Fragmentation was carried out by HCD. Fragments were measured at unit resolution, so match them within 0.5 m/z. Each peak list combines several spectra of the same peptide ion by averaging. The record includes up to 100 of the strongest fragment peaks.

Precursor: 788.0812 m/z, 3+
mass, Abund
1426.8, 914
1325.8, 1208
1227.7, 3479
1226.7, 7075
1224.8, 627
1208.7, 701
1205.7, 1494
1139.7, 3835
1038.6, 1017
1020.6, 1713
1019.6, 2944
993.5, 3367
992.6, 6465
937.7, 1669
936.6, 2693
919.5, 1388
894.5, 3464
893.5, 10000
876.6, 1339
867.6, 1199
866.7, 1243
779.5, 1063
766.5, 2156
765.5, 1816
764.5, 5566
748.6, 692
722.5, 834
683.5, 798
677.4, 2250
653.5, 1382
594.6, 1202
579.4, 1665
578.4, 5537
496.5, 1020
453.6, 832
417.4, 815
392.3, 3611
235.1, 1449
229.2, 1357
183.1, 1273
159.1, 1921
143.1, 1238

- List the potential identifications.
  PKPDNTIGLTVSFVESVWSSAK (high)

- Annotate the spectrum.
  159.1  imm. W
392.3  y4
578.4  y5
579.4  y5 iso1
653.5  b6
677.4  y6
748.6  b7-H2O
764.5  y7
765.5  y7 iso1
766.5  b7
893.5  y8
894.5  y8 iso1
919.5  b9-NH3
936.6  b9
937.7  b9 iso1
992.6  y9
993.5  y9 iso1
1019.6  b10-H2O
1139.7  y10
1205.7  b12-H2O
1208.7  y11-H2O
1226.7  y11
1227.7  y11 iso1
1325.8  y12
1426.8  y13

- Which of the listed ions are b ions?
  b6, b7 and b9.